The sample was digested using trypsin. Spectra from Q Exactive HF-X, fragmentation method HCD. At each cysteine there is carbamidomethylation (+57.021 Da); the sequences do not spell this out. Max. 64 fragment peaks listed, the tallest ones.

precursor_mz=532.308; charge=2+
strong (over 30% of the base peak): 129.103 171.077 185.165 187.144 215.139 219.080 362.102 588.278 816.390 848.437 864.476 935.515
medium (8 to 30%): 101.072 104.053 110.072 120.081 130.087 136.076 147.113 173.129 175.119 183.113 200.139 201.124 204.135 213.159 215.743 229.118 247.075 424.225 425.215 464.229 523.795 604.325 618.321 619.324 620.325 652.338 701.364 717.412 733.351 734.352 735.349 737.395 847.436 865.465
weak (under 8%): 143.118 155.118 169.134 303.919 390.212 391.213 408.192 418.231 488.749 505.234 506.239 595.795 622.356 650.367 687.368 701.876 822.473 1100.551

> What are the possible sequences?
{"KAFLNAIMR": "99%"}

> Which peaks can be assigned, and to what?
104.053  Imm-M
120.081  Imm-F
175.119  y1
183.113  b2-17
200.139  b2
424.225  y7-17^2+
523.795  parent-17^2+
604.325  y5
717.412  y6
864.476  y7
935.515  y8
Likely interfering peptide: DMDLYSYR (2+), giving b2 247.075, b3 362.102, y3 425.215, y4 588.278, y5 701.364, y6 816.390